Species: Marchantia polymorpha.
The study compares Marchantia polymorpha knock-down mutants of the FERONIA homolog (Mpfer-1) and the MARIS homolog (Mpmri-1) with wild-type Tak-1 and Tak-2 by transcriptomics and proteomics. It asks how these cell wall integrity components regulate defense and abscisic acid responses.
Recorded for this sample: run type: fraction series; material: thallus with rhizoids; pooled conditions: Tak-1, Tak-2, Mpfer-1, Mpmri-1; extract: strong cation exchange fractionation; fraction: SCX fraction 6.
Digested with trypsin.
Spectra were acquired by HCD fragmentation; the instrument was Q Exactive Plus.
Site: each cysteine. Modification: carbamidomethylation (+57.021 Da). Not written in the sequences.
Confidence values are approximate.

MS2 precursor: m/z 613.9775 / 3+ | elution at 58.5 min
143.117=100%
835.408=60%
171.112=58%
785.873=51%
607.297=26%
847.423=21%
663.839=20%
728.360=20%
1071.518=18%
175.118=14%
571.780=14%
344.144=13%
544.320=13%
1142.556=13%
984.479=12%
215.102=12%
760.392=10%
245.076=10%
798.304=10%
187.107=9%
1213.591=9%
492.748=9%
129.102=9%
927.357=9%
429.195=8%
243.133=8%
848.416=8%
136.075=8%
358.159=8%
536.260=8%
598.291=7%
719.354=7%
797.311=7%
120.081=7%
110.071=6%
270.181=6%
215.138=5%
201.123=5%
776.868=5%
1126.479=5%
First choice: AVVDELAASHSTDLQQR, 0.99
Chemical formula: C76H126N24O29
Bonds covered: 12 of 16
Interpreted peaks: 110.071 immonium H; 143.117 a2+; 171.112 b2+; 175.118 y1+; 187.107 internal VD-CO; 215.102 internal VD; 215.138 internal EL-CO; 243.133 internal EL; 245.076 internal DE; 270.181 b3+; 344.144 internal VDE; 358.159 internal DEL; 429.195 internal DELA; 492.748 y8++; 536.260 y9++; 544.320 y4+; 571.780 y10++; 598.291 y11-H2O++; 607.297 y11++; 663.839 y12++; 719.354 y13-H2O++; 728.360 y13++; 760.392 y6+; 776.868 y14-H2O++; 785.873 y14++; 835.408 y15++; 847.423 y7+; 984.479 y8+; 1071.518 y9+; 1142.556 y10+; 1213.591 y11+